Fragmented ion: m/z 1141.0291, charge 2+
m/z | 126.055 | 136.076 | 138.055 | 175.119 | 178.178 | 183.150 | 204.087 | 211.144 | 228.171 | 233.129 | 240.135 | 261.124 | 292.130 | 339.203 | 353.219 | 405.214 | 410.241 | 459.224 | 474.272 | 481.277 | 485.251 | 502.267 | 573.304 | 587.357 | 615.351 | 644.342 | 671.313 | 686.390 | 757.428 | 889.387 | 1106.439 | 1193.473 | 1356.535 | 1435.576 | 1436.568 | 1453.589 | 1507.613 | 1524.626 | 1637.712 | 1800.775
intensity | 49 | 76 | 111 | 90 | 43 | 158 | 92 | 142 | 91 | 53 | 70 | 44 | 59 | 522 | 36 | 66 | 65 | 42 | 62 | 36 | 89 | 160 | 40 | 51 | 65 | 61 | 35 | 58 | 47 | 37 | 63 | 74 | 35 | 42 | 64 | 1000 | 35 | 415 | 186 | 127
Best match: AAPLQYLAPYSGC[Carbamidomethyl]SMGEYFR, probability 0.99
Modified residues: carbamidomethylation on C13
Monoisotopic mass: 2280.0344 Da
Cleavages seen: 13 of 19
Termini: one end was not made by the enzyme
Fragment annotation: y1 (175.119) | y3 (485.251) | y5 (671.313) | y7 (889.387) | y9 (1106.439) | y10 (1193.473) | y11 (1356.535) | y12 (1453.589) | y13 (1524.626) | y14 (1637.712) | y15 (1800.775) | b3 (240.135) | b4 (353.219) | b5 (481.277) | b6 (644.342) | b7 (757.428) | y12-H2O (1435.576) | y12-NH3 (1436.568) | y13-NH3 (1507.613) | int. PL-CO (183.150) | int. PL (211.144) | int. PY-CO (233.129) | int. PY (261.124) | int. QY (292.130) | int. PLQ (339.203) | int. LQY (405.214) | int. APLQ (410.241) | int. PLQY (502.267) | int. PLQYL (615.351) | int. PLQYLA (686.390) | Imm-Y (136.076)

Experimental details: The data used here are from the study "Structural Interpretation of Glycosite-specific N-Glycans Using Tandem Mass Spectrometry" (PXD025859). Experimental condition: organism: Mus musculus; material: brain; treatment: sialidase. Cleaved with trypsin. Run on Orbitrap Fusion Lumos, fragmented with HCD.